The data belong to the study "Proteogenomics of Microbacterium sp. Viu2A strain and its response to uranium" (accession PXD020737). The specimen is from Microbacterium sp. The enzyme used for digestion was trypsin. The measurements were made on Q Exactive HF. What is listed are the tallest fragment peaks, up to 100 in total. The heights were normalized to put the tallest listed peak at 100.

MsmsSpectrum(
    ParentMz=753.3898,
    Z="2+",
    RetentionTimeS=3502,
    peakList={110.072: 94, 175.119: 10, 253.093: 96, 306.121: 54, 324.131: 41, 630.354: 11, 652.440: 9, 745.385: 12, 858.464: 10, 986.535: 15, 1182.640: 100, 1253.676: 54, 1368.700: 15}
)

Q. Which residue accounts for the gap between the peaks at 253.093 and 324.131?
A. The gap is 71.038, which matches alanine (A), residue mass 71.037.

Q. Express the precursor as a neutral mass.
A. A neutral mass of 1504.765 Da follows from (m/z − 1.00728) × 2.

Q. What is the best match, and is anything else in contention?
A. HDAPVQIDAEALAR
Reliability: 99%

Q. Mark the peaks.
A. {"immonium H": 110.072, "y(1)": 175.119, "b(2)": 253.093, "b(3)-H2O": 306.121, "b(3)": 324.131, "y(6)": 630.354, "y(7)": 745.385, "y(8)": 858.464, "y(9)": 986.535, "y(11)": 1182.640, "y(12)": 1253.676, "y(13)": 1368.700}

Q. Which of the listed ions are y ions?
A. y1, y6, y7, y8, y9, y11, y12 and y13.

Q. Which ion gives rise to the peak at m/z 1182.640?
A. mz=1182.640; ion=y(11); description=the last 11 residues (PVQIDAEALAR), charge 1+

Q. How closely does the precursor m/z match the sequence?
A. Expected m/z 753.3890; deviation +1.1 ppm.